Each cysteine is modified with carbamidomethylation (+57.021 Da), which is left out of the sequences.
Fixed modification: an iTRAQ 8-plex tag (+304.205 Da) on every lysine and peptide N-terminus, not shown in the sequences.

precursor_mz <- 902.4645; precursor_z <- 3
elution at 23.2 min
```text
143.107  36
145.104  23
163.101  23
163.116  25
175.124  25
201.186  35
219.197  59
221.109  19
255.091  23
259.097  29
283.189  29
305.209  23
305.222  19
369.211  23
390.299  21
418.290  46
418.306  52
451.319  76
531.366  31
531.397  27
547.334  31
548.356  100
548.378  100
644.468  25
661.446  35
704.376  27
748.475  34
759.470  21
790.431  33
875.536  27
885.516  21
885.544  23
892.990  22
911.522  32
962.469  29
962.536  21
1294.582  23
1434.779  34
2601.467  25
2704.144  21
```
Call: EIDQGDSTSGEELEYSLPK, 90%
Mods: only the fixed ones; Molecular formula: C102[13C]14H185N27[15N]2O44; Calculated mass: 2704.3541 Da; Matched intensity: 29%; Bond coverage: 8 of 18; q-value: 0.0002; Source protein: Uncharacterized protein (Ahy_Scaffold1g107054, A0A444WUF3); Species: Arachis hypogaea; Precursor neutral mass: 2704.372 Da; Order taken from the database: E1-I2, D3-Q4, G5-D6, S7-G10, E11-Y15
Fragment annotation: 548.378 is y2 | 451.319 is y1 | 661.446 is y3 | 748.475 is y4 | 790.431 is b4 | 547.334 is b2 | 962.469 is b6 | 1294.582 is b10 | 305.209 is cleaved tag

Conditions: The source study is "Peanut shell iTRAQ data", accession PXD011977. The sample was obtained from Arachis hypogaea. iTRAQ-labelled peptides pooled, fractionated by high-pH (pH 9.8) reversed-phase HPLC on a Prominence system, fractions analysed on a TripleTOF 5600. Conditions of this sample: run type: fraction series; material: shell; extract: high-pH reversed-phase peptide fraction; itraq channels: mixed treatment conditions. Enzymatic digestion was performed using trypsin. MS/MS acquired on TripleTOF 5600.